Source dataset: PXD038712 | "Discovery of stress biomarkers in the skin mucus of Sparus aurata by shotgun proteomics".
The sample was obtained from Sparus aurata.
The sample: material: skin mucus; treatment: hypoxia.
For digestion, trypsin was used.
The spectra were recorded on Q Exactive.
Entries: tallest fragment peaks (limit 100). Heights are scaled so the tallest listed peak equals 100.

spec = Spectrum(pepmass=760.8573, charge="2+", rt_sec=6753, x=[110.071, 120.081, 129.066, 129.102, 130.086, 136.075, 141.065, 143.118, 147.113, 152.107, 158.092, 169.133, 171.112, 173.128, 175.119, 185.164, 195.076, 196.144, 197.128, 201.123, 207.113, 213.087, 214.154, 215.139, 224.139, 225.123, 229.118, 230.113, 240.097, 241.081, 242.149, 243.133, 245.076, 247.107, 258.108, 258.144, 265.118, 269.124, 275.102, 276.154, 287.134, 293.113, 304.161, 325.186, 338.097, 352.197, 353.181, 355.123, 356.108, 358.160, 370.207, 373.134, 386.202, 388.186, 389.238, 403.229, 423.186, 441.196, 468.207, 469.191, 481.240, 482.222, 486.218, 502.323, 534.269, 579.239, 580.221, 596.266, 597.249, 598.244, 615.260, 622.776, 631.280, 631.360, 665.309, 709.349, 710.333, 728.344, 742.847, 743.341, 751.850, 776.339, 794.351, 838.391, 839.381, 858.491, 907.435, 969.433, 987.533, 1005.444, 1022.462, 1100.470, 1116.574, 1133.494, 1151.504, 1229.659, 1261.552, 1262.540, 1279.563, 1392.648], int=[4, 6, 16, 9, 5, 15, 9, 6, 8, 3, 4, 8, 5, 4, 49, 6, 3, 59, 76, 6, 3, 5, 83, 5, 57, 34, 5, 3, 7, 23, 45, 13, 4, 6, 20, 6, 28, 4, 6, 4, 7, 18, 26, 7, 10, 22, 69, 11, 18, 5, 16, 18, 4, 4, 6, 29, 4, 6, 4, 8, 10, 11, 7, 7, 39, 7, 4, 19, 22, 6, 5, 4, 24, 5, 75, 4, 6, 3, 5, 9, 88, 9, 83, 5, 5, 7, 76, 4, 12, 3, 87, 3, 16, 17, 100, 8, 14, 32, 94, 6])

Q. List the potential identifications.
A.
* QLQEDLEMMVER, high, 99%

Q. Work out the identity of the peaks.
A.
y1-17	158.092
y1	175.119
internal DL-28	201.123
a2	214.154
internal LE-28	215.139
b2-18	224.139
b2-17	225.123
internal DL	229.118
internal QE-28	230.113
internal QE-18	240.097
b2	242.149
internal LE	243.133
internal ED	245.076
internal QE	258.108
y2-17	287.134
y2	304.161
b3-18	352.197
b3-17	353.181
internal QED-18	355.123
internal EDL	358.160
b3	370.207
internal QED	373.134
y3-17	386.202
y3	403.229
b4-18	481.240
b4-17	482.222
internal LQED	486.218
y4	534.269
b5-18	596.266
b5-17	597.249
y10-18^2	631.280
y5	665.309
b6-18	709.349
b6-17	710.333
parent-18^2	751.850
y6-18	776.339
y6	794.351
b7-18	838.391
b7-17	839.381
y7	907.435
b8-18	969.433
y8-17	1005.444
y8	1022.462
b9-18	1100.470
y9-18	1133.494
y9	1151.504
y10-18	1261.552
y10-17	1262.540
y10	1279.563
y11	1392.648

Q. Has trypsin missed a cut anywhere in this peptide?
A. No.

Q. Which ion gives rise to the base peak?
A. m/z 1151.504 is due to y9, that is, the last 9 residues (EDLEMMVER), charge 1+.